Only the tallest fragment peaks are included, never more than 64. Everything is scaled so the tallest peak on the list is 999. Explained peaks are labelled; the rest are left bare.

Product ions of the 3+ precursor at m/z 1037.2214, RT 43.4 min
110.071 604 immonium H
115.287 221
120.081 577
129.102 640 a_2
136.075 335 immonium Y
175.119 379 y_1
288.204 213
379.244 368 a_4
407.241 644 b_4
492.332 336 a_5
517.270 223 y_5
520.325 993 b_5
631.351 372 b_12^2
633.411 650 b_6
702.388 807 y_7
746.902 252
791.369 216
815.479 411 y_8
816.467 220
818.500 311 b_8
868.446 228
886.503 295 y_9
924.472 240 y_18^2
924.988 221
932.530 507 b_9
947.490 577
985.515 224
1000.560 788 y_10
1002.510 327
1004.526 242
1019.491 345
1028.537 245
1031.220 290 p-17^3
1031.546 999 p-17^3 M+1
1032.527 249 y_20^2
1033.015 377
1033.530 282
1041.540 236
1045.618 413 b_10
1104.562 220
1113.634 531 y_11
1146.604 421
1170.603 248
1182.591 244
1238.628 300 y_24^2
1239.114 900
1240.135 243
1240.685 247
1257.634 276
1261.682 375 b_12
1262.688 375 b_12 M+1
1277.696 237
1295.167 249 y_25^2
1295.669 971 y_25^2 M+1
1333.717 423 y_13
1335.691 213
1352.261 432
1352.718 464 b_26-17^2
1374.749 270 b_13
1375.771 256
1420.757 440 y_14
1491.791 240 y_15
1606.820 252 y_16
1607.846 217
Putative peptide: VGLHLINANITDIQDASGYINALGKEAAAR selected as M+1
Confidence: probable, 90%
PTMs: none; Matched intensity: 63%; Bond coverage: 19 of 29; Source protein: Band 7 protein (Amuc_0578, B2UPD8); Residues: 166-195; Species: Akkermansia muciniphila; Neutral mass: 3108.642 Da (M+1 peak); Order not fixed by the main ion series: V1-H4, N7-A8, T11-D12, G18-Y19, G24-K25, E26-A29

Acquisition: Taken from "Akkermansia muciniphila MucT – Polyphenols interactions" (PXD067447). This one is from Akkermansia muciniphila ATCC BAA-835. The sample: strain: MucT (ATCC BAA-835); material: cells; medium: basal medium; treatment: vehicle control; time: 21 h. Digestion enzyme: trypsin. Instrument: Orbitrap Exploris 480; fragmentation: HCD.